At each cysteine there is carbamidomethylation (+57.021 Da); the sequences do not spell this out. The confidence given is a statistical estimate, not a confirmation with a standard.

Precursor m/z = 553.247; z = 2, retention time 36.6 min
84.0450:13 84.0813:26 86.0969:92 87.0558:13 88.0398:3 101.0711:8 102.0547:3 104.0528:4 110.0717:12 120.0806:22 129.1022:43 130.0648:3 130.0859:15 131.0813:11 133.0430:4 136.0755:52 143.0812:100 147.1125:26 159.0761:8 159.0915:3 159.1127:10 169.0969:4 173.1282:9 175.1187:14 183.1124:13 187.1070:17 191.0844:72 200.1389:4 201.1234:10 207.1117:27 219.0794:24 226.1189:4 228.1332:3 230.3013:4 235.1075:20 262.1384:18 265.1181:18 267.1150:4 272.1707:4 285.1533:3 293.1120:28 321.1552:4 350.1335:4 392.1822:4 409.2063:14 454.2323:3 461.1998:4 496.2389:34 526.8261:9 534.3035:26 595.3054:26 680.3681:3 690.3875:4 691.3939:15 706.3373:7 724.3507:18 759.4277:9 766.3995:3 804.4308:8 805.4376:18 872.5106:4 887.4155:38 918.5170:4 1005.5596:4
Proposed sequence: SMYEVSFDK (99%)
Modifications: none
Molecular formula: C49H72N10O17S
Monoisotopic mass: 1104.4798 Da
Share of listed intensity explained: 45%
Backbone bonds with an ion: 7 of 8
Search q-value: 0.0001
Species: Toxoplasma gondii
Annotated peaks:
  84.05 E-H2O immonium
  84.08 K-NH3 immonium
  88.04 D immonium
  102.05 E immonium
  104.05 M immonium
  120.08 F immonium
  129.10 y1-H2O
  130.09 y1-NH3
  136.08 Y immonium
  147.11 y1
  191.08 a2
  219.08 b2
  262.14 y2
  350.13 int. SFD
  392.18 y3-NH3
  409.21 y3
  496.24 y4
  595.31 y5
  706.34 y6-H2O
  724.35 y6
  887.42 y7

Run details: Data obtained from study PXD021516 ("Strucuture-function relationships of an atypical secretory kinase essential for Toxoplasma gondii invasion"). Organism(s): Toxoplasma gondii GT1. The enzyme used for digestion was trypsin. The instrument in this experiment was Q Exactive Plus.